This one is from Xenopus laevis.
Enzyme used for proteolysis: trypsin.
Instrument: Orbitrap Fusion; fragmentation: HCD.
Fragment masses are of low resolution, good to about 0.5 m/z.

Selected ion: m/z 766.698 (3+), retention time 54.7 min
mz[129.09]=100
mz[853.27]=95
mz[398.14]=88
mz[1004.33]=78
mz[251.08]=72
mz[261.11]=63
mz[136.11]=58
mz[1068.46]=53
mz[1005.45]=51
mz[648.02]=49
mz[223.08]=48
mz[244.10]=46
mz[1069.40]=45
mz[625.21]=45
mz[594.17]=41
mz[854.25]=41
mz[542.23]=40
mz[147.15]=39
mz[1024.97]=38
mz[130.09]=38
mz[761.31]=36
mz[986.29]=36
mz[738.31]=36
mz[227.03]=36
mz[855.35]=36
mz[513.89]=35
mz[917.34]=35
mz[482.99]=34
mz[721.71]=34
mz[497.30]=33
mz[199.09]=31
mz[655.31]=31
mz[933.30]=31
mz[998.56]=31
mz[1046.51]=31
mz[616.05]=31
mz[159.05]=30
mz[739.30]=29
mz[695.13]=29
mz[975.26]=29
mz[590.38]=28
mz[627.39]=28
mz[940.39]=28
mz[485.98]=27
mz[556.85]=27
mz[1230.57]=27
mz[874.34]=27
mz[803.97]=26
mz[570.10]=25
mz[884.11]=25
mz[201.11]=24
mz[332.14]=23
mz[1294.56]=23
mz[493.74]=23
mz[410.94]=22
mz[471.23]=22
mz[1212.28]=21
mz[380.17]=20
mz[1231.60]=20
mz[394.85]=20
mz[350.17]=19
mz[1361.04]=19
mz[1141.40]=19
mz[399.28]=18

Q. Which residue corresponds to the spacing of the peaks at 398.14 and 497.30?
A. The spacing comes out at 99.16. That corresponds to valine (V), residue mass 99.07.

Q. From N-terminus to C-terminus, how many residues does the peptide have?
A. The peptide is 21 residues long.

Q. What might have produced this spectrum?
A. ISFGHIDM[Oxidation]SPESQDLQVHGGK
Confidence in the match: 0.99

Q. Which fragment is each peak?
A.
147.15 → y1
261.11 → y3
398.14 → y4
497.30 → y5
625.21 → y6
738.31 → y7
853.27 → y8
1068.46 → y10
1294.56 → y12
648.02 → y12^2
201.11 → b2
542.23 → b5
655.31 → b6
917.34 → b8
1004.33 → b9
1230.57 → b11
616.05 → b11^2
129.09 → y1-18
380.17 → y4-18
590.38 → y11-18^2
399.28 → y4 M+1
854.25 → y8 M+1
1005.45 → b9 M+1
1069.40 → y10 M+1
1231.60 → b11 M+1